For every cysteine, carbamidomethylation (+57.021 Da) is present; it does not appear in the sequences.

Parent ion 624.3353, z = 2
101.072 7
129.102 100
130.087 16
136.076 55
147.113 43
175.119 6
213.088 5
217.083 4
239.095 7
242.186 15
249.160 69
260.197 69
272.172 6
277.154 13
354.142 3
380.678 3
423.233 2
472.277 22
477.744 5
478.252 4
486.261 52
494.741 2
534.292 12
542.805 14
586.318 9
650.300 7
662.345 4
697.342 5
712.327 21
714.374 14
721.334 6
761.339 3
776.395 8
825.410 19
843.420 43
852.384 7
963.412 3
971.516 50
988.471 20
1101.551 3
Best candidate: YLKEQNPDIK
Conf.: 99%
Bond coverage: 8 of 9; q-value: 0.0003; Measured neutral mass: 1246.656 Da
Fragment matches: 147.113 -> y1 +K, 260.197 -> y2 +I, 472.277 -> y4 +PD, 586.318 -> y5 +N, 714.374 -> y6 +Q, 843.420 -> y7 +E, 971.516 -> y8 +K, 486.261 -> y8^2, 542.805 -> y9^2 +L, 277.154 -> b2 +YL, 534.292 -> b4 +KE, 662.345 -> b5 +Q, 776.395 -> b6 +N, 988.471 -> b8 +PD, 494.741 -> b8^2, 1101.551 -> b9 +I, 129.102 -> y1-H2O, 130.087 -> y1-NH3, 242.186 -> y2-H2O, 825.410 -> y7-H2O, 477.744 -> y8-NH3^2, 249.160 -> a2, 213.088 -> internal PD, 101.072 -> imm Q, 136.076 -> imm Y

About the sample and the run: The proteins had been digested by trypsin. Instrument of acquisition: Q Exactive HF.